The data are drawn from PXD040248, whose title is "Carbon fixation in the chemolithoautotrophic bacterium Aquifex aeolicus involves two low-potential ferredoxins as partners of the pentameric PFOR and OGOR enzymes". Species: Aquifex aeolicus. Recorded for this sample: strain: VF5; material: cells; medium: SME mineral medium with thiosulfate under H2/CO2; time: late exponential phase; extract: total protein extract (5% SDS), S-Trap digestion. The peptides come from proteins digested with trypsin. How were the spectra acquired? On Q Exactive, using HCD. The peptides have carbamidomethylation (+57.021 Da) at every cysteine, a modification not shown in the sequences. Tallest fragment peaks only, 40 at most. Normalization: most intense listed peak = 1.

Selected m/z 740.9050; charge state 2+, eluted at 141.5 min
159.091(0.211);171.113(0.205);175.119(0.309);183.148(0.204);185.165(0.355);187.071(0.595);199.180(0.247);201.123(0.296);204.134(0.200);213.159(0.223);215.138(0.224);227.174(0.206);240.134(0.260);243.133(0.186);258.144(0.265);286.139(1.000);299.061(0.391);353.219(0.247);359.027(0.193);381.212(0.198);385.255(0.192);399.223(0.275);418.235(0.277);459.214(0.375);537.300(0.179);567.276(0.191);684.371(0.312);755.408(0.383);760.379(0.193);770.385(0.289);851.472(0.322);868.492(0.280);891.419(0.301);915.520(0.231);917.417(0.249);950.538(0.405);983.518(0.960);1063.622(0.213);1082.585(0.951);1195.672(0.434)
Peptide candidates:
- EGVIVDIAFQYVK (99%)
PTMs: none; Share of listed intensity explained: 52%; Backbone bonds with an ion: 8 of 12; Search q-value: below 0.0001; Protein match: Type 2 topoisomerase subunit B (gyrB, O67137); Position in protein: 253-265; Measured neutral mass: 1479.795 Da; Order not fixed by the main ion series: E1-G2, Q10-K13
Peak identities: 537.300 (y4) | 684.371 (y5) | 755.408 (y6) | 868.492 (y7) | 983.518 (y8) | 1082.585 (y9) | 1195.672 (y10) | 187.071 (b2) | 286.139 (b3) | 399.223 (b4) | 851.472 (y7-NH3) | 381.212 (b4-H2O) | 258.144 (a3) | 185.165 (internal-VI-CO) | 213.159 (internal-VI)